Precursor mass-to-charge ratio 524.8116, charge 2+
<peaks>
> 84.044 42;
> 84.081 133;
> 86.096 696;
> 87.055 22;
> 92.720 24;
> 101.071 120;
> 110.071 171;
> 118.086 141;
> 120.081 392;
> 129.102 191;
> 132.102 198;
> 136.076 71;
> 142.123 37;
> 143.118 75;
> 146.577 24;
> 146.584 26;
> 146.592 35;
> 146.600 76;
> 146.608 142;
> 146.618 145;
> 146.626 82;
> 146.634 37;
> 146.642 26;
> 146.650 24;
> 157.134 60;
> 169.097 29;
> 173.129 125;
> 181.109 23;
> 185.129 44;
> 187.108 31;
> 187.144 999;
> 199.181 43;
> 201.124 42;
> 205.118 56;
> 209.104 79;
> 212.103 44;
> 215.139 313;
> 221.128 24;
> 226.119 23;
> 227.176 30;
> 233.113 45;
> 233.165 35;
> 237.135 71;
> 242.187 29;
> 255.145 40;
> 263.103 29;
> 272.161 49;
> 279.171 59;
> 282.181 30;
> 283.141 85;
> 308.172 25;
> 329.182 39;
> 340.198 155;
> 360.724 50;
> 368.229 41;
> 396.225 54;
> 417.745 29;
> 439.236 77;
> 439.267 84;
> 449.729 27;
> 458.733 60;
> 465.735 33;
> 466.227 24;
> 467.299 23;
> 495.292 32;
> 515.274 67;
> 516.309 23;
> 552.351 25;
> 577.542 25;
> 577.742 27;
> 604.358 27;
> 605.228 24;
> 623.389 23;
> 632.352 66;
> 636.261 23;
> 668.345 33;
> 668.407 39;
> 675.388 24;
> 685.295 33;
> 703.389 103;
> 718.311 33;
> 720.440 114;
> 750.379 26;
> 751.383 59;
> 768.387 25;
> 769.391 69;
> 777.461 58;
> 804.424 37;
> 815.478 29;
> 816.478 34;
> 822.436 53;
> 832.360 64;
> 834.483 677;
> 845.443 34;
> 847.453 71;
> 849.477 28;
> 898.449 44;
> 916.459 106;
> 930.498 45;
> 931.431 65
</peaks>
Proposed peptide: TLGGPAIVHAL (confidence 99%)
Chemical formula: C48H81N13O13
Precursor error: +0.9 ppm
Protein match: Fatty acid CoA ligase Acsl3 (ACSL3, O95573)
Position in protein: 192-202
Neutral mass: 1047.609 Da
Residues the ladder does not order: T1-L2, H9-A10
Explained peaks:
187.14 → a2
86.10 → imm(L/I)
834.48 → y9
215.14 → b2
132.10 → y1
110.07 → imm(H)
340.20 → y3
720.44 → y7
283.14 → internal GGPA
439.27 → y4
209.10 → internal HA
237.14 → internal VH
777.46 → y8
360.72 → y7^2
272.16 → b3
212.10 → internal GGP
185.13 → y2-H2O
329.18 → b4
282.18 → internal PAI
417.75 → y9^2
169.10 → internal PA
552.35 → y5
308.17 → internal VHA
181.11 → internal HA-CO
226.12 → internal GPA
623.39 → y6

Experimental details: The sample was taken from Homo sapiens. Conditions of this sample: run type: fraction series; strain: SK-N-MC expressing HLA-A*02:01; material: cells; health: Ewing sarcoma; treatment: interferon gamma; dose: 100 IU/mL; time: 24 h; extract: HLA class I peptides (bb7.2 immunoprecipitation); fraction: 3. Measurement was carried out with no protease digestion. Run on Orbitrap Fusion, fragmented with HCD.